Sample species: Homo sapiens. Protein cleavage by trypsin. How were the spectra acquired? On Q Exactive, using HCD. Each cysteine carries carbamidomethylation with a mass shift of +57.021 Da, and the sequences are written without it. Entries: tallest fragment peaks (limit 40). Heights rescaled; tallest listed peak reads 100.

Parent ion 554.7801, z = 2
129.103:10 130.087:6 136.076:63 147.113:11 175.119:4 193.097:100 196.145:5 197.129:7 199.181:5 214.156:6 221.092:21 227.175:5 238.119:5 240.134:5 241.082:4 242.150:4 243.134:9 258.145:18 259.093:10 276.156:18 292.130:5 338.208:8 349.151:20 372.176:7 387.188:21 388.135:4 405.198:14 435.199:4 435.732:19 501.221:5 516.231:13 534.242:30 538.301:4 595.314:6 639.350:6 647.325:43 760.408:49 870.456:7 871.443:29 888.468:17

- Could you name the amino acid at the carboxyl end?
  Lysine, symbol K.

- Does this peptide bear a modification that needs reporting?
  None.

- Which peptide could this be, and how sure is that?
  1. GYQLLEEEK (prob. 99%)

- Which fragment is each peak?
  a2+ (193.10), immonium Y (136.08), y6+ (760.41), y5+ (647.33), y4+ (534.24), y7-NH3+ (871.44), y3-H2O+ (387.19), b2+ (221.09), b3+ (349.15), y7-H2O++ (435.73), y2+ (276.16), y2-H2O+ (258.15), y7+ (888.47), y3+ (405.20), y4-H2O+ (516.23), y1+ (147.11), y1-H2O+ (129.10), internal-EE (259.09), internal-LE (243.13), y7-H2O+ (870.46), internal-LEE (372.18), y1-NH3+ (130.09), internal-QL-CO (214.16), internal-YQ (292.13), internal-LEEE (501.22), internal-LL (227.18), internal-LL-CO (199.18), internal-EE-H2O (241.08), internal-EEE (388.14), internal-QL (242.15)

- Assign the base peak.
  The ion a2+ accounts for m/z 193.097: the first 2 residues (GY), charge 1+, minus CO.

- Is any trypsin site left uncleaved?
  Zero missed sites.